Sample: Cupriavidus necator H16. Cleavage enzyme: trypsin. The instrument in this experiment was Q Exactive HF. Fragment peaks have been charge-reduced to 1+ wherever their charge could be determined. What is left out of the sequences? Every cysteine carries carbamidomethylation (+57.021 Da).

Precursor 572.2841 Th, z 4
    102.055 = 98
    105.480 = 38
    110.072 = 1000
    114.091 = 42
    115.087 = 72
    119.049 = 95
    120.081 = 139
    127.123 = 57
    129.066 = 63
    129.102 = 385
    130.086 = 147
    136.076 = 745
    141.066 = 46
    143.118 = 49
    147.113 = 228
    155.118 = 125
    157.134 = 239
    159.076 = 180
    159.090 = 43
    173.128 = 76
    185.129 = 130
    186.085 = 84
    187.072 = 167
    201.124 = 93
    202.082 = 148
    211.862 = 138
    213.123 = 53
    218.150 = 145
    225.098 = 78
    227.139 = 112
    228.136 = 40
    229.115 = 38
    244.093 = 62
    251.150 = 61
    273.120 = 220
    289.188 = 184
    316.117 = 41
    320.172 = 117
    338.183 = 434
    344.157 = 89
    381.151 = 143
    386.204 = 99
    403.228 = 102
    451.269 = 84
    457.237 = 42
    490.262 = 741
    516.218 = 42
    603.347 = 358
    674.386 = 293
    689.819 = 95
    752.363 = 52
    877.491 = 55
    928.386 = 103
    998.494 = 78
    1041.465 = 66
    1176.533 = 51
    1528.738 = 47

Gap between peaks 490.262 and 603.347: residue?
Gap 113.085: leucine or isoleucine (L/I), residue mass 113.084.

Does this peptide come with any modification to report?
Nope.

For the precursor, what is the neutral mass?
That works out to 2285.107 Da: (m/z − 1.00728) × 4.

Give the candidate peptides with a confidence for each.
1. LSHLDADFVHGADYAALSNAAK (prob. 99%)

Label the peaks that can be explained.
110.072: H immonium, 136.076: Y immonium, 490.262: y5, 338.183: b3, 129.102: y1-H2O, 603.347: y6, 674.386: y7, 157.134: AL-CO internal, 147.113: y1, 273.120: SNA internal, 289.188: y3, 159.076: DA-CO internal, 187.072: DA internal, 202.082: SN internal, 130.086: y1-NH3, 218.150: y2, 381.151: HGAD internal, 120.081: F immonium, 185.129: AL internal, 320.172: b3-H2O, 403.228: y4, 386.204: y4-NH3, 689.819: b13^2, 201.124: b2, 344.157: SNAA internal, 451.269: b4, 186.085: NA internal, 225.098: SH internal, 998.494: b9, 173.128: a2, 129.066: GA internal, 244.093: GAD internal, 251.150: HL internal, 752.363: b7

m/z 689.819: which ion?
m/z: 689.819 | Ion: b13^2 | Description: the first 13 residues (LSHLDADFVHGAD), charge 2+

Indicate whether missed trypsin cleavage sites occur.
Zero missed sites.

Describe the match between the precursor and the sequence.
Error in ppm: -0.2 (calculated m/z 572.2842).